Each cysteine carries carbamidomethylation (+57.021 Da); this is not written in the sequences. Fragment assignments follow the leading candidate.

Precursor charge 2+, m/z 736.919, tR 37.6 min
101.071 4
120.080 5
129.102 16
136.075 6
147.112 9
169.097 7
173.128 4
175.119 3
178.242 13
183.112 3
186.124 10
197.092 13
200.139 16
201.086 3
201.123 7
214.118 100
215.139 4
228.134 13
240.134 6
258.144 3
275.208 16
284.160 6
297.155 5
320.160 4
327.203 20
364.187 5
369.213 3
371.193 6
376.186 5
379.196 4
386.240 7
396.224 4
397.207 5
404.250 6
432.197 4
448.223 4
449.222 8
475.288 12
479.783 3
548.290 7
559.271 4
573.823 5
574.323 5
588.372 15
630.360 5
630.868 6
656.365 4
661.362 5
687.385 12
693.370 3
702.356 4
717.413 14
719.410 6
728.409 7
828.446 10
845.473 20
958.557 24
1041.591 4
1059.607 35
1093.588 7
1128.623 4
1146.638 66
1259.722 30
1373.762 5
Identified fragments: 147.112 [y1 +K]; 275.208 [y2 +K]; 404.250 [y3 +E]; 475.288 [y4 +A]; 588.372 [y5 +L]; 717.413 [y6 +E]; 845.473 [y7 +Q]; 958.557 [y8 +L]; 479.783 [y8++]; 1059.607 [y9 +T]; 1146.638 [y10 +S]; 573.823 [y10++]; 1259.722 [y11 +L]; 630.360 [y11++]; 1373.762 [y12 +N]; 687.385 [y12++]; 214.118 [b2 +VN]; 327.203 [b3 +L]; 129.102 [y1-H2O]; 386.240 [y3-H2O]; 828.446 [y7-NH3]; 1041.591 [y9-H2O]; 1128.623 [y10-H2O]; 197.092 [b2-NH3]; 396.224 [b4-H2O]; 397.207 [b4-NH3]; 186.124 [a2]; 728.409 [precursor-NH3++]; 173.128 [LS-CO internal]; 183.112 [LS-H2O internal]; 200.139 [NL-CO internal]; 201.086 [AE internal]; 201.123 [LS internal]; 215.139 [TL internal]; 228.134 [NL internal]; 240.134 [EK-H2O internal]; 258.144 [EK internal]; 371.193 [LQE internal]; 101.071 [immonium Q]; 574.323 [y10++ isotope]
Rank 1: VNLSTLQELAEKK
Probability correct: 99%
Other possibilities: -
PTMs: none | Bonds covered: 12 of 12 | Protein's organism: Prevotella intermedia | Measured neutral mass: 1471.823 Da | Peptide ends: one end was not made by the enzyme | Order not shown by the fragments: none

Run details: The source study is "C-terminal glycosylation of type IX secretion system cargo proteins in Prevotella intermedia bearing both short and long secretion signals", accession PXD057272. Sampled organism(s): Prevotella intermedia ATCC 25611 = DSM 20706. The sample: strain: ATCC 25611; medium: brain-heart infusion and tryptic soy broth with hemin, vitamin K and cysteine; time: 24 h growth. The peptides come from proteins digested with trypsin. The mass spectrometer used for acquisition was Orbitrap Fusion Lumos.